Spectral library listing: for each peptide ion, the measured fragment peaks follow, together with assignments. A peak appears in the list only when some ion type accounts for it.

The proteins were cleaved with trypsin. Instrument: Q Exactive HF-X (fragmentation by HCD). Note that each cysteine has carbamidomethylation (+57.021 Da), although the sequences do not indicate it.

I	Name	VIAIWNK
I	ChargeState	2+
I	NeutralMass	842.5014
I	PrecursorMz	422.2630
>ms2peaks
(129.104 16) y1-H2O
(130.088 4) y1-NH3
(147.115 8) y1
(157.136 9) int(IA-CO)
(159.094 18) imm. W
(185.132 8) int(IA)
(185.167 100) a2
(213.163 27) b2
(243.149 2) y2-H2O
(244.132 4) y2-NH3
(261.159 28) y2
(284.200 6) b3
(301.133 9) int(WN)
(371.211 5) int(AIW)
(372.729 4) y6^2
(430.214 8) y3-NH3
(447.241 35) y3
(560.326 11) y4
(631.364 66) y5
(744.450 11) y6
END
Confidence: very high